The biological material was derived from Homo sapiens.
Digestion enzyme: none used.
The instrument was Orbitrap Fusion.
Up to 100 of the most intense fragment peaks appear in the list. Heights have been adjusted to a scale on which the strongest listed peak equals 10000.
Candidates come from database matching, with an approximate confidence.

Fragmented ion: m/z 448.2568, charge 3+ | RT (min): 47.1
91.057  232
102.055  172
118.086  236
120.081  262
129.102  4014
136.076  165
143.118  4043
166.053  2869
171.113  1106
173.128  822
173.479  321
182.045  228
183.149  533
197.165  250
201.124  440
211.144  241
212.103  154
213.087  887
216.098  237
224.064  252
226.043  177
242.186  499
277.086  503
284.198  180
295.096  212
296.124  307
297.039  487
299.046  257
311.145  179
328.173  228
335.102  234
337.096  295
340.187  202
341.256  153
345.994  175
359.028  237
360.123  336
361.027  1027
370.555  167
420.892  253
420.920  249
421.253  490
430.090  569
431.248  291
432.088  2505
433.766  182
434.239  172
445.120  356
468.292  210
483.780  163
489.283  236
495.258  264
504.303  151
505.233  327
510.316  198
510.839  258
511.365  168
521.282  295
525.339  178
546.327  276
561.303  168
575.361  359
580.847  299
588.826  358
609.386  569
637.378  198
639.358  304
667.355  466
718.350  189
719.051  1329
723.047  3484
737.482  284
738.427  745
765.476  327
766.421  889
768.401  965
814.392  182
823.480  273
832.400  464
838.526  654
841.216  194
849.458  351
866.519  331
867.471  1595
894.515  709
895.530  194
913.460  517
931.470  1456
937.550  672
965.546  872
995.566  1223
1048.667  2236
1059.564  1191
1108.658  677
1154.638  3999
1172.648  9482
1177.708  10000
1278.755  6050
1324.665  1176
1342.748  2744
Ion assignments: 1177.708: b11 | 1172.648: y10 | 143.118: a2 | 1154.638: y10-H2O | 166.053: y1 | 1342.748: p | 1048.667: b10 | 867.471: y8-CH4SO | 931.470: y8 | 995.566: y9-CH4SO | 1059.564: y9 | 171.113: b2 | 768.401: y7-CH4SO | 838.526: b8 | 183.149: internal-PL-CO | 913.460: y8-H2O | 277.086: y2-H2O | 242.186: internal-IK | 832.400: y7 | 505.233: y4 | 580.847: b11-NH3^2+ | 521.282: y9-H2O^2+ | 211.144: internal-PL | 328.173: internal-NGR | 295.096: y2 | 468.292: b9^2+ | 340.187: internal-PLE | 718.350: y6 | 814.392: y7-H2O | 284.198: b3 | 102.055: E immonium | 511.365: b5 | 341.256: internal-IKV
Rank 1: GLIKVNGRPLEM[Oxidation]
Est. probability: 99%
Could also be: none close
PTMs: oxidation on M12 | Formula: C58H103N17O17S | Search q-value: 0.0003 | Protein: Small ribosomal subunit protein uS9 (RPS16, P62249)